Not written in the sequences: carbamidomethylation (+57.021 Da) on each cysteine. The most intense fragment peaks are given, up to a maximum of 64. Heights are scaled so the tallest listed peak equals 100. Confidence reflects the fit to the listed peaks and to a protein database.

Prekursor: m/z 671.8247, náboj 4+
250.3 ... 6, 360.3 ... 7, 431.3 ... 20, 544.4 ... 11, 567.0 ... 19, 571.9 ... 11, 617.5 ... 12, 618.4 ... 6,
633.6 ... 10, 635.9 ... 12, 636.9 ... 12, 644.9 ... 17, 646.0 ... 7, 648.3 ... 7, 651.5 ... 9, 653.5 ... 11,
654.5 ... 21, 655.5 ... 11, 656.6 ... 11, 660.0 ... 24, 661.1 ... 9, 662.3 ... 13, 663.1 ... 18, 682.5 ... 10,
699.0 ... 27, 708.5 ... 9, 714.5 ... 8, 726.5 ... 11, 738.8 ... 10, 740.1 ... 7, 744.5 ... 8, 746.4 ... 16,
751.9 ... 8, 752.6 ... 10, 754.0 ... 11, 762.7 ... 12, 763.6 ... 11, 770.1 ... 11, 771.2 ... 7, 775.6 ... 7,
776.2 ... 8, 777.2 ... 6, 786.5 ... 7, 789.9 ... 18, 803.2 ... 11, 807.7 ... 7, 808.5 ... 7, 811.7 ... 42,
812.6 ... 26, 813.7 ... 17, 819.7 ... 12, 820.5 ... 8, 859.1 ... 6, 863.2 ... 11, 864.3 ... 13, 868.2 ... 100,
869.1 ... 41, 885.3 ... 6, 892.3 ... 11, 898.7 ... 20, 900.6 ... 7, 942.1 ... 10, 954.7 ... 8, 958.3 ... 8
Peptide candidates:
* NIFENPGWTTQYTPYQAELAQGR (confident)
Calculated mass: 2683.2667 Da; Matched intensity: 18%; Bond coverage: 8 of 22; Precursor neutral mass: 2683.270 Da; Residues the ladder does not order: N1-W8, T9-Q11, P14-Q16, A17-E18, Q21-R23
Assignments:
360.3 y(3)
431.3 y(4)
544.4 y(5)
567.0 y(10)²⁺
617.5 y(11)²⁺
635.9 b(11)-H2O²⁺
644.9 b(11)²⁺
699.0 y(12)²⁺
744.5 y(7)
864.3 y(15)²⁺
958.3 b(8)

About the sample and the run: Biological source: Magallana gigas. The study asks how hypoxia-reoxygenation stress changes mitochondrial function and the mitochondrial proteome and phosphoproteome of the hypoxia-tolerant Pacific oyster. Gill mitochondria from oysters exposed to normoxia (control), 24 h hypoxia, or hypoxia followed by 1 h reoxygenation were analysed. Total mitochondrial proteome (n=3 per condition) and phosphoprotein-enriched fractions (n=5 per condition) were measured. Sample conditions: material: gill mitochondria; extract: phosphoprotein-enriched mitochondrial proteins. Peptides were produced with trypsin as the protease. Expect fragment mass errors of up to 0.5 m/z.